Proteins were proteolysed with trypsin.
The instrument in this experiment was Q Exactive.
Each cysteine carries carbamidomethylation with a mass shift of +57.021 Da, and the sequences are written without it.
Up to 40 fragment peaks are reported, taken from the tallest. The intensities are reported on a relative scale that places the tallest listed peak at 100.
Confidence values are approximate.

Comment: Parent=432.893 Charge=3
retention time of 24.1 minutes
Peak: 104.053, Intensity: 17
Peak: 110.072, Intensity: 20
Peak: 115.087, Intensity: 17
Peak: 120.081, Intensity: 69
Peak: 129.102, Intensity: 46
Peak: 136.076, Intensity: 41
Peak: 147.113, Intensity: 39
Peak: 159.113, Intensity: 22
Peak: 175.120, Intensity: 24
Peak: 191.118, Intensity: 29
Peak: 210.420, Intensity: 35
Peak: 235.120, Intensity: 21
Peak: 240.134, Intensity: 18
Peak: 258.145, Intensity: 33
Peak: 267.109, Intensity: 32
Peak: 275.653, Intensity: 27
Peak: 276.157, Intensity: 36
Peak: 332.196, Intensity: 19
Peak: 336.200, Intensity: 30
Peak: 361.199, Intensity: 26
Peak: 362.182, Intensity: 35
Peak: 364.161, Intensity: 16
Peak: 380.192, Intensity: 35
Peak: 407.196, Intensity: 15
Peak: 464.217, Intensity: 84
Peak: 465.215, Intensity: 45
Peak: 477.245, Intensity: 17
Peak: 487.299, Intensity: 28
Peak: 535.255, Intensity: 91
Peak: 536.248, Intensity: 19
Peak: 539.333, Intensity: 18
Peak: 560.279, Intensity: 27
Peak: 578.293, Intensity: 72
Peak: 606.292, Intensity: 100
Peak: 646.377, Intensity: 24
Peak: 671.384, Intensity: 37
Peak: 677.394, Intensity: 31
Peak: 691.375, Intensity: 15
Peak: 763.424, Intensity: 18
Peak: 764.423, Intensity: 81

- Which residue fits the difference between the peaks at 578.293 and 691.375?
  The peaks are 113.082 apart, matching leucine or isoleucine (L/I) with residue mass 113.084.

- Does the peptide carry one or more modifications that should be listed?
  Nope.

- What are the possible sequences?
  1. TPHELIAAGMEK - 99%

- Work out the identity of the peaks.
  606.292 (y6), 535.255 (y5), 464.217 (y4), 578.293 (b5), 129.102 (y1-H2O), 147.113 (y1), 276.157 (y2), 362.182 (HEL-H2O internal), 380.192 (HEL internal), 258.145 (y2-H2O), 267.109 (HE internal), 560.279 (b5-H2O), 235.120 (PH internal), 110.072 (H immonium), 477.245 (PHEL internal), 104.053 (M immonium), 364.161 (PHE internal), 691.375 (b6), 407.196 (y3)

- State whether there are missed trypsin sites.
  None were missed.

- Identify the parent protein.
  Ribosomal protein RPP2 (TGGT1_309810, A0A125YFT3), residues 52 to 63.

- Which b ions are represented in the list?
  b5 and b6.

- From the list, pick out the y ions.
  y1, y2, y3, y4, y5 and y6.